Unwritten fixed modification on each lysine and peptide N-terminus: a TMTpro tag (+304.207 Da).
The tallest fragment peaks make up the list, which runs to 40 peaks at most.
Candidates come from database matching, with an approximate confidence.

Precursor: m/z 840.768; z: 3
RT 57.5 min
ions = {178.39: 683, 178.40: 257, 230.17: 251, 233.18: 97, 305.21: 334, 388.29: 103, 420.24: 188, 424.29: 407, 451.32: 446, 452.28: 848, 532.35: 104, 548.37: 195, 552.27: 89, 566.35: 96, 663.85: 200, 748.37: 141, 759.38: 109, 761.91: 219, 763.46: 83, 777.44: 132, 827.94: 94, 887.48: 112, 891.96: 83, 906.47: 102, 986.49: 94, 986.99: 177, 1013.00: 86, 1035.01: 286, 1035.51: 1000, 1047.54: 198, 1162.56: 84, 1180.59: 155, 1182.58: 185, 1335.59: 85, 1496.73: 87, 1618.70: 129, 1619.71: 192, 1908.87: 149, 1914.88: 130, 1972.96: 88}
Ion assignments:
451.32: y1 +K
566.35: y2 +D
777.44: y4 +PN
1162.56: y7 +D[Cation:Na]FT
759.38: y10²⁺ +QNI
986.49: y14²⁺
1035.01: y15²⁺ +P
452.28: b1 +F
424.29: a1
552.27: int PPLED
305.21: whole tag
986.99: y14²⁺ 13C
Candidates:
#1 FPPLEDQNIDFTPNDK plus a sodium ion in place of a proton (+21.982 Da), site not determined	uncertain

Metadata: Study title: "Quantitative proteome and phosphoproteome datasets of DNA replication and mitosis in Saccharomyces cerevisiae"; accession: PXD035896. Sample organism: Saccharomyces cerevisiae. The study profiles proteome and phosphoproteome changes during S-phase progression and mitotic arrest in budding yeast. Triplicate cultures were synchronized in G1 with alpha factor and released into fresh medium (harvested at 30 and 40 min, early and late S-phase) or into nocodazole (harvested at 90 min, mitotic arrest). Samples were multiplexed with TMT isobaric tags. For digestion, trypsin was used. Dissociation method: HCD.